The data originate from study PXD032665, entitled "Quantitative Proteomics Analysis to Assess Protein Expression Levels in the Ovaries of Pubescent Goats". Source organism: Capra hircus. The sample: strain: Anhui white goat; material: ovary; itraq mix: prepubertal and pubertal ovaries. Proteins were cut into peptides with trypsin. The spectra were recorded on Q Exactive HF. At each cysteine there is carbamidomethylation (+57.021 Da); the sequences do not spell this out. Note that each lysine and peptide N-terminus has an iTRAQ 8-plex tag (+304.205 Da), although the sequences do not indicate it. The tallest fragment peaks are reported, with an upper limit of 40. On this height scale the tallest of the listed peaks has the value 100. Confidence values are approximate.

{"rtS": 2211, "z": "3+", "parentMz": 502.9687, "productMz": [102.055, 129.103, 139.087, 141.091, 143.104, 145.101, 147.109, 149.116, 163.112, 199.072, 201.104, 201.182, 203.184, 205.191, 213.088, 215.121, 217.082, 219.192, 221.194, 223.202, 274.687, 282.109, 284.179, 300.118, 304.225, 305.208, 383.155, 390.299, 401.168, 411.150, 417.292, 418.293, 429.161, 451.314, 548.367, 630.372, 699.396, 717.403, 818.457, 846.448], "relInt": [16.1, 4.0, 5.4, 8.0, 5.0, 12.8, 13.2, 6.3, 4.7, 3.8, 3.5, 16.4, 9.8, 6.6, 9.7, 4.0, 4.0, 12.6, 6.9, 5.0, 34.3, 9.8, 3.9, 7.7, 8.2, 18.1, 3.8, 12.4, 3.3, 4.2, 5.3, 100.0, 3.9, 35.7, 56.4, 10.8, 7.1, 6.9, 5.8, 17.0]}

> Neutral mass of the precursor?
1505.884 Da = 3 × (m/z − 1.00728).

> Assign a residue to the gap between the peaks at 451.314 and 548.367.
It works out to 97.053, which fits proline (P) (residue mass 97.053).

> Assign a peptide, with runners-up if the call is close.
LPDSEIPK (confidence 99%)

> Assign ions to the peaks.
418.29 = b(1), 548.37 = y(2), 451.31 = y(1), 274.69 = y(2)^2+, 305.21 = intact tag, 846.45 = b(5), 102.06 = immonium E, 390.30 = a(1), 630.37 = b(3), 282.11 = internal PDS-18, 213.09 = internal PD, 300.12 = internal PDS, 699.40 = b(4)-18, 717.40 = b(4), 217.08 = internal SE, 429.16 = internal PDSE, 199.07 = internal SE-18